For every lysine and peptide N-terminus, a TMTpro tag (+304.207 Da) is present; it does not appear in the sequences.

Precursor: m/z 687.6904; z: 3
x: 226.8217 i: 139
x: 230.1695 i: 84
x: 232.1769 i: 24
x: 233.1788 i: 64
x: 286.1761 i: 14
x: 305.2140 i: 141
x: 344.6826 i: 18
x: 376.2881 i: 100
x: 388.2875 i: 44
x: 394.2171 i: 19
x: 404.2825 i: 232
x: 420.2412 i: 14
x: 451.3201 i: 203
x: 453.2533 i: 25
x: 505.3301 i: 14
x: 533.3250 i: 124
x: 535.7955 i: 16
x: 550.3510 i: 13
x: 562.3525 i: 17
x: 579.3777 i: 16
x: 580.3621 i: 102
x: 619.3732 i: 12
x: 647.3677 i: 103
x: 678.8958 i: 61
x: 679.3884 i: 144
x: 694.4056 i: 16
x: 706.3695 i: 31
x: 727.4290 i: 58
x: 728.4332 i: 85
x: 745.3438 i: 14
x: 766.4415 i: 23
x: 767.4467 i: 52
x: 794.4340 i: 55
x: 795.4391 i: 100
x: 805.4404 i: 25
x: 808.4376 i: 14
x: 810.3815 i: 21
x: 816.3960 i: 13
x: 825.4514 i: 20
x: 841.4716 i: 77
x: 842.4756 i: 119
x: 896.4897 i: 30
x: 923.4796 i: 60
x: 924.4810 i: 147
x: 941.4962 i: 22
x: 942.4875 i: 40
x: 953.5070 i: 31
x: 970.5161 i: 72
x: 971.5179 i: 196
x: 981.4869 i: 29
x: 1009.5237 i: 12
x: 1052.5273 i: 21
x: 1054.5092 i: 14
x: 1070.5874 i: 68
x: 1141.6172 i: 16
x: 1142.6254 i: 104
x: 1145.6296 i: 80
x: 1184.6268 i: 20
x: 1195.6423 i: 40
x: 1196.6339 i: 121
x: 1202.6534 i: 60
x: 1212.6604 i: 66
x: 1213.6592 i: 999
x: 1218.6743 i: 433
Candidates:
1) N[Deamidated]GGATVFGM[Oxidation]PNDQK (90%)
Calculated monoisotopic mass: 2060.0494 Da; Matched intensity: 10%; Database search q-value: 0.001; Species: Bdellovibrio bacteriovorus
Marked peaks: y(1) at 451.3201, intact tag at 305.2140, b(5) at 706.3695, b(6) at 805.4404, y(5)++ at 453.2533, y(6) at 1052.5273, y(2)-NH3 at 562.3525, y(2) at 579.3777, y(3) at 694.4056, b(1) at 420.2412, b(8) at 1009.5237

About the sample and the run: Protease: trypsin. Measured on Orbitrap Fusion Lumos.